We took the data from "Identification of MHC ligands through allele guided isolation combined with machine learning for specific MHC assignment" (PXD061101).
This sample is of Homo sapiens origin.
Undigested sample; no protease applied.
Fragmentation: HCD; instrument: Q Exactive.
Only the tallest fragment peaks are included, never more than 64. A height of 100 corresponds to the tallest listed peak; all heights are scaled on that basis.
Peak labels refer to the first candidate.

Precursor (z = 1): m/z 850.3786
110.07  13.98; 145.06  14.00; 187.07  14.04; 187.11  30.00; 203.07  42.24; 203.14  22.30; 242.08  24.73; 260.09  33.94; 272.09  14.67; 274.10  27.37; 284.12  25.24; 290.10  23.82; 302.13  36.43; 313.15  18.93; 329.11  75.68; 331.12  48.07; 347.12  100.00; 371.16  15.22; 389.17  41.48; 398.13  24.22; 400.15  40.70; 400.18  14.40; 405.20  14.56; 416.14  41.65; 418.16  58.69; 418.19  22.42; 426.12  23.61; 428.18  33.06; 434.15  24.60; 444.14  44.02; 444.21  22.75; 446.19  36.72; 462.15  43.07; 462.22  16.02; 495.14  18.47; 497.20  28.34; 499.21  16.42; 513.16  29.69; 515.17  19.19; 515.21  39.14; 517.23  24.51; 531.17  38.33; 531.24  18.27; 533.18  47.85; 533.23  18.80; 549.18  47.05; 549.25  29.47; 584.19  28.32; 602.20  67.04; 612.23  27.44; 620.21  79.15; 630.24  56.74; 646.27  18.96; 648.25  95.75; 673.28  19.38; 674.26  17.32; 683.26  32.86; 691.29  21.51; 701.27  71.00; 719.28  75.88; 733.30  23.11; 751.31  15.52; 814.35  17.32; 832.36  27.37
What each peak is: 187.11: b2, 203.14: y2, 242.08: internal DSG-H2O, 260.09: internal DSG, 272.09: internal SDS-H2O, 274.10: internal SDA, 290.10: internal SDS, 302.13: b3, 331.12: internal GSDA, 347.12: internal SDSG, 371.16: b4-H2O, 389.17: b4, 405.20: y4, 418.19: a5, 428.18: b5-H2O, 444.21: y5-H2O, 446.19: b5, 462.22: y5, 515.21: b6-H2O, 531.24: y6-H2O, 549.25: y6, 630.24: b7-H2O, 646.27: y7-H2O, 648.25: b7, 691.29: a8, 701.27: b8-H2O, 719.28: b8, 733.30: y8-H2O, 751.31: y8, 832.36: precursor-H2O
Likeliest peptide: VSDSGSDAL
Confidence in the match: secure, 99%
Molecular formula: C33H55N9O17
Mass error: -0.3 ppm
Cleavages seen: 7 of 8
Protein's organism: Homo sapiens
Order not fixed by the main ion series: S6-D7